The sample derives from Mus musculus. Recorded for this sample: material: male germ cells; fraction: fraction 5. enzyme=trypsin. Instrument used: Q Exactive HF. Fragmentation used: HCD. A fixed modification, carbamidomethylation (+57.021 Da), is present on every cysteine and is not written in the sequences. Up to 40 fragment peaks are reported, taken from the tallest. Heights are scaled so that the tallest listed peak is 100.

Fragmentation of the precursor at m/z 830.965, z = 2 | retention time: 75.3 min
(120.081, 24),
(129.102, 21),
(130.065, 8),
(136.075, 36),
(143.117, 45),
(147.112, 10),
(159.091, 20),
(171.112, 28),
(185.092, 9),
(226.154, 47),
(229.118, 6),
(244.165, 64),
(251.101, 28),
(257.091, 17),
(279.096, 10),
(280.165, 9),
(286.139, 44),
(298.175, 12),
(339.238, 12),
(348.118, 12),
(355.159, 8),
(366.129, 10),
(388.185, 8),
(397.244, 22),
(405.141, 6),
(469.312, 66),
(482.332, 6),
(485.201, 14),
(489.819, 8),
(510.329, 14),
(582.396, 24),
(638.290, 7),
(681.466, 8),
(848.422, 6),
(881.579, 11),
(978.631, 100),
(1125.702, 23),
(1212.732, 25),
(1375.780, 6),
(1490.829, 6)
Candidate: GIDYSFPSLVLPKPK
Assignment confidence: confident, 99%
Other possibilities: none
Calculated mass: 1659.9236 Da
Share of listed intensity explained: 88%
Cleavages seen: 11 of 14
Source protein: MKI67 FHA domain-interacting nucleolar phosphoprotein (Nifk, Q91VE6)
Organism: Mus musculus
Precursor neutral mass: 1659.915 Da
Matched peaks:
m/z 120.081: Imm-F
m/z 129.102: y1-H2O
m/z 136.075: Imm-Y
m/z 143.117: a2
m/z 147.112: y1
m/z 171.112: b2
m/z 185.092: internal-PS
m/z 226.154: y2-H2O
m/z 229.118: internal-ID
m/z 244.165: y2
m/z 251.101: internal-YS
m/z 279.096: internal-DY
m/z 280.165: internal-PSL-H2O
m/z 286.139: b3
m/z 298.175: internal-PSL
m/z 339.238: internal-LPK
m/z 348.118: internal-DYS-H2O
m/z 366.129: internal-DYS
m/z 397.244: internal-PSLV
m/z 469.312: y4
m/z 489.819: y9++
m/z 510.329: internal-PSLVL
m/z 582.396: y5
m/z 681.466: y6
m/z 881.579: y8
m/z 978.631: y9
m/z 1125.702: y10
m/z 1212.732: y11
m/z 1490.829: y13